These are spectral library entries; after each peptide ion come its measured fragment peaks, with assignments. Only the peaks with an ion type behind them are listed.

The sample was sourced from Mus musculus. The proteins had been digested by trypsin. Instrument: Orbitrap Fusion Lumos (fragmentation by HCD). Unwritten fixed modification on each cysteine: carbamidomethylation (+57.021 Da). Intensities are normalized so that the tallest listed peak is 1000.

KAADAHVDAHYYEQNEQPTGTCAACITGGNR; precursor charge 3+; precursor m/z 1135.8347
386.203 (122) b4+
403.206 (145) y4+
504.254 (226) y5+
576.283 (103) b6-H2O+
590.279 (111) b11++
594.298 (95) b6+
617.340 (99) y6+
718.326 (195) y14++
718.827 (217) y14++ isotope
736.336 (131) b13++
736.838 (140) b13++ isotope
777.373 (228) y7+
800.361 (134) b14++
808.392 (189) b8+
848.404 (280) y8+
857.386 (105) b15++
913.396 (138) b16-NH3++
919.442 (180) y9+
921.906 (197) b16++
922.399 (326) b16++ isotope
977.425 (137) b17-NH3++
985.934 (237) b17++
986.439 (424) b17++ isotope
1016.485 (207) b10+
1079.481 (220) y10+
1179.566 (130) b11+
1180.533 (171) y11+
1237.544 (340) y12+
1338.597 (118) y13+
1435.642 (1000) y14+
1471.660 (101) b13+
Assignment confidence: 0.99